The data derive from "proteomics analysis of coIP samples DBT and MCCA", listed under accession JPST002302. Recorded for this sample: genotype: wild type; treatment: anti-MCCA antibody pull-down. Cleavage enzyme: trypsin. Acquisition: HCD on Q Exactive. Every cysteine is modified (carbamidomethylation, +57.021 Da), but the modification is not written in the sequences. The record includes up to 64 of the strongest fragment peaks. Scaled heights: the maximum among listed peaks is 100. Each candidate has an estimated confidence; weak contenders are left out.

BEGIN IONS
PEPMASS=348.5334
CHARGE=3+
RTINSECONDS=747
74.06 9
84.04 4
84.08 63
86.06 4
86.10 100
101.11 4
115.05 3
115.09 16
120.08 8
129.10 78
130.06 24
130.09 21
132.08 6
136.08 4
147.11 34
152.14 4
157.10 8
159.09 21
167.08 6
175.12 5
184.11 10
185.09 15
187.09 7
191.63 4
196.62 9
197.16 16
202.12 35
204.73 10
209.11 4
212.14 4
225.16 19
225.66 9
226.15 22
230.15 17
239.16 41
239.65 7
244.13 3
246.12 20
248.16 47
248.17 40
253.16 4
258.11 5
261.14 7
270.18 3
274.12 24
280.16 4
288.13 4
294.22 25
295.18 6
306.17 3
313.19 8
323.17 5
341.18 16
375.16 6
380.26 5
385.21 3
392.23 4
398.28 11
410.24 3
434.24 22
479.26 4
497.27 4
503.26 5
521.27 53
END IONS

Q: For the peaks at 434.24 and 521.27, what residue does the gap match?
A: The gap equals 87.03 and corresponds to serine (S), which has a residue mass of 87.03.

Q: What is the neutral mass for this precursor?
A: 1042.578 Da. Working: subtract the proton mass 1.00728 from the m/z, then multiply by 3.

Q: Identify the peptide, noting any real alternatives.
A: PKPSISWTK
Conf.: 98%
Not ruled out: none

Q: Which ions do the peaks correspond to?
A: y1 2+ = 74.06, imm K-NH3 = 84.08, imm L/I = 86.10, imm K = 101.11, y1-H2O = 129.10, y1-NH3 = 130.09, y1 = 147.11, imm W = 159.09, b4-H2O 2+ = 196.62, y3-NH3 2+ = 209.11, b2 = 226.15, y2-H2O = 230.15, y2 = 248.16, b5-H2O 2+ = 253.16, y4 2+ = 261.14, int(KPS-H2O) = 295.18, int(KPS) = 313.19, int(SWT) = 375.16, int(PSIS) = 385.21, b4-H2O = 392.23, b4 = 410.24, y3 = 434.24, y4-H2O = 503.26, y4 = 521.27

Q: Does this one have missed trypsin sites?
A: None.

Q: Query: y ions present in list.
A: y1, y2, y3 and y4.